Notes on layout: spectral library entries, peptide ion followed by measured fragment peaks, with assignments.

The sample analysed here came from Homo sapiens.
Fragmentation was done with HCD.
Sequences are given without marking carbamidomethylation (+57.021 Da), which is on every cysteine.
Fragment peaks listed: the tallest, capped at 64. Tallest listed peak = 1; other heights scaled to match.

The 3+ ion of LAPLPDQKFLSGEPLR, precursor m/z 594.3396
120.081:0.234 "immonium F"
129.103:0.087
136.076:0.050
157.134:0.145 "a(2)"
170.092:0.044
175.120:0.085 "y(1)"
183.150:0.495 "PL-28 internal"
185.129:0.099 "b(2)"
187.108:0.036
211.145:0.251 "PL internal"
240.135:0.041
244.166:0.100
272.173:0.135
282.183:0.057 "b(3)"
285.010:0.037
311.173:0.042
341.146:0.100 "PDQ internal"
355.071:0.144
357.069:0.049
385.258:0.122 "y(3)"
400.270:0.088
410.242:0.049
428.252:0.126
456.274:0.087
462.918:0.109
469.244:0.077 "PDQK internal"
527.322:0.047
532.966:0.057 "y(14)^3+"
571.322:0.114 "y(5)"
578.827:0.068 "y(10)-18^2+"
579.326:0.092 "y(10)-17^2+"
587.836:0.083 "y(10)^2+"
616.311:0.069 "PDQKF internal"
645.349:0.050 "y(11)^2+"
646.363:0.036
652.331:0.051
658.353:0.263 "y(6)"
684.869:0.047 "y(12)-18^2+"
685.368:0.073 "y(12)-17^2+"
693.875:1.000 "y(12)^2+"
701.393:0.048
709.351:0.178
709.844:0.048
713.424:0.153
729.400:0.057 "PDQKFL internal"
737.342:0.043
737.864:0.056
738.340:0.049
745.877:0.159
750.415:0.087 "y(13)^2+"
750.874:0.103
759.876:0.166
771.439:0.205 "y(7)"
798.942:0.162 "y(14)^2+"
799.440:0.178 "y(14)^2+ isotope"
842.934:0.100
867.922:0.081
876.923:0.076
911.535:0.243
912.551:0.110
918.506:0.232 "y(8)"
1046.603:0.067 "y(9)"
1174.659:0.040 "y(10)"
1386.734:0.036 "y(12)"
Confidence in the match: almost certain

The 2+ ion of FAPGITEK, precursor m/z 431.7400
120.081:1.000 "immonium F"
127.087:0.031 "PG-28 internal"
129.103:0.336 "y(1)-18"
130.087:0.148 "y(1)-17"
136.076:0.035
141.066:0.025
141.103:0.032
143.118:0.090 "GI-28 internal"
147.113:0.188 "y(1)"
155.082:0.147 "PG internal"
171.113:0.051 "GI internal"
175.119:0.098
185.165:0.221
191.118:0.453 "a(2)"
199.108:0.025
208.953:0.043
212.140:0.032
213.087:0.035
213.160:0.051
216.134:0.025
219.114:0.107 "b(2)"
219.149:0.186
234.145:0.058
240.135:0.038
240.171:0.044
246.182:0.032
247.145:0.025
254.150:0.047
258.145:0.060 "y(2)-18"
268.166:0.082 "PGI internal"
276.156:0.033 "y(2)"
304.162:0.064
321.178:0.116
322.685:0.537 "y(6)^2+"
335.210:0.027
336.120:0.038
351.203:0.093
369.214:0.043 "PGIT internal"
377.203:0.181 "y(3)"
383.192:0.031
389.251:0.057
396.219:0.054
420.247:0.033
480.245:0.048
490.289:0.071 "y(4)"
498.256:0.070 "PGITE internal"
504.277:0.045
516.266:0.053
533.331:0.038
539.796:0.044
546.258:0.027
547.311:0.341 "y(5)"
557.307:0.025
579.351:0.042
601.291:0.033
614.327:0.105
618.322:0.161
626.351:0.050 "y(6)-18"
644.363:0.451 "y(6)"
662.373:0.094
667.305:0.035
692.362:0.084
694.378:0.084
717.389:0.025
Confidence in the match: almost certain

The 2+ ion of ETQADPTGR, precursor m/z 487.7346
120.082:0.031
129.068:0.012
129.104:0.041
130.088:0.016
140.072:0.079
147.114:0.031
149.025:0.038
155.083:0.011
159.115:0.059
167.083:0.030
172.110:0.014 "QA-28 internal"
175.121:0.065 "y(1)"
183.078:0.017
183.151:0.015
185.094:0.060
185.167:0.014
187.109:0.052
195.079:0.073
197.131:0.012
199.183:0.092
200.104:0.011 "QA internal"
203.105:0.015 "a(2)"
211.145:0.013
212.105:0.039 "TQ-18 internal"
213.089:0.042 "b(2)-18"
215.626:0.048 "y(4)^2+"
227.178:0.012
230.116:0.017 "TQ internal"
232.142:0.037 "y(2)"
280.096:0.011
295.143:0.011
297.123:0.119
298.103:0.012
300.195:0.015
306.112:0.012
315.133:0.016 "QAD internal"
323.138:0.207
333.191:0.045 "y(3)"
341.149:0.130 "b(3)-18"
357.252:0.095
363.683:0.047 "y(7)-18^2+"
368.208:0.037
370.211:0.012
386.221:0.012
394.224:0.018
412.190:0.053 "b(4)-18"
412.235:0.049 "y(4)-18"
413.223:0.016
417.248:0.010
430.246:1.000 "y(4)"
492.175:0.010
545.274:0.108 "y(5)"
575.321:0.046
616.310:0.117 "y(6)"
674.387:0.017
727.349:0.037 "y(7)-17"
744.376:0.035 "y(7)"
787.473:0.014
Confidence in the match: almost certain

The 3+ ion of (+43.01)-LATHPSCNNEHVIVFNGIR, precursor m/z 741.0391
110.071:1.000 "immonium H"
115.086:0.036
120.081:0.084 "immonium F"
129.102:0.175 "a(1)"
133.043:0.042 "immonium C(cam)"
133.086:0.040
136.075:0.155
147.113:0.063
157.097:0.185 "b(1)"
159.091:0.092
173.128:0.162
175.119:0.166 "y(1)"
201.123:0.110
211.119:0.074 "TH-28 internal"
215.138:0.036
228.134:0.142 "b(2)"
235.118:0.056 "HP internal"
237.134:0.043 "HV internal"
239.114:0.103 "TH internal"
299.060:0.049
329.181:0.041 "b(3)"
395.240:0.051
423.232:0.046
438.247:0.067 "a(4)"
448.227:0.059 "b(4)-18"
459.266:0.036 "y(4)"
466.239:0.086 "b(4)"
488.689:0.043
527.810:0.058 "y(9)^2+"
606.334:0.177 "y(5)"
617.274:0.050
631.270:0.102
631.650:0.062
631.977:0.044
644.263:0.047 "b(11)-17^2+"
652.772:0.148 "b(11)^2+"
689.335:0.038
705.404:0.269 "y(6)"
712.024:0.090
713.410:0.063
720.695:0.040
726.701:0.135
727.033:0.223
735.366:0.076 "parent-17^3+"
743.685:0.036
786.388:0.037 "y(13)^2+"
818.487:0.574 "y(7)"
829.902:0.082 "y(14)^2+"
830.419:0.063
839.306:0.075
869.921:0.090 "y(15)-17^2+"
878.432:0.548 "y(15)^2+"
917.554:0.284 "y(8)"
938.393:0.056
938.958:0.039
946.961:0.054 "y(16)^2+"
967.468:0.040
997.998:0.073
1051.461:0.037
1054.629:0.102
1055.610:0.061
1124.481:0.056
1150.492:0.041
1167.481:0.093 "b(10)"
Confidence in the match: almost certain

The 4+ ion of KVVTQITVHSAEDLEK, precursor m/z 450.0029
110.072:0.096 "immonium H"
129.067:0.068
129.103:0.187 "y(1)-18"
130.087:0.058 "y(1)-17"
147.114:0.120 "y(1)"
167.119:0.030
173.130:0.122 "VT-28 internal"
183.151:0.097
197.130:0.116 "IT-18 internal"
201.125:0.065 "VT internal"
205.643:0.057 "b(4)-18^2+"
212.105:0.032 "TQ-18 internal"
214.157:0.044
215.140:0.029 "IT internal"
228.172:0.066 "b(2)"
230.115:0.051 "TQ internal"
237.137:0.052 "VH internal"
254.151:0.052
255.675:0.028
258.147:0.048 "y(2)-18"
264.681:0.044
269.673:0.132 "b(5)-18^2+"
276.157:0.062 "y(2)"
278.678:0.044 "b(5)^2+"
290.697:0.098
299.246:0.029 "a(3)"
309.231:0.043 "b(3)-18"
310.212:0.033 "b(3)-17"
311.212:0.028
312.710:0.051
327.241:0.239 "b(3)"
338.184:0.087 "TVH internal"
376.858:0.059 "y(10)^3+"
389.242:0.099 "y(3)"
410.279:0.199 "b(4)-18"
427.306:0.088
428.291:0.141 "b(4)"
436.990:0.057
437.239:0.048
441.244:0.086
441.495:0.050
445.317:0.213
445.750:0.033 "parent-17^4+"
455.720:0.083 "y(8)-18^2+"
464.726:0.581 "y(8)^2+"
503.302:0.029
504.269:0.073 "y(4)"
505.256:0.057 "y(9)-18^2+"
514.260:0.194 "y(9)^2+"
521.313:0.048
538.343:0.047 "b(5)-18"
539.325:0.104 "b(5)-17"
555.780:0.088 "y(10)-18^2+"
556.351:0.376 "b(5)"
564.784:1.000 "y(10)^2+"
612.321:0.069 "y(11)-18^2+"
621.327:0.573 "y(11)^2+"
633.313:0.037 "y(5)"
667.835:0.032
676.843:0.209 "y(12)-17^2+"
704.351:0.062 "y(6)"
791.384:0.223 "y(7)"
853.409:0.033
928.443:0.114 "y(8)"
Confidence in the match: almost certain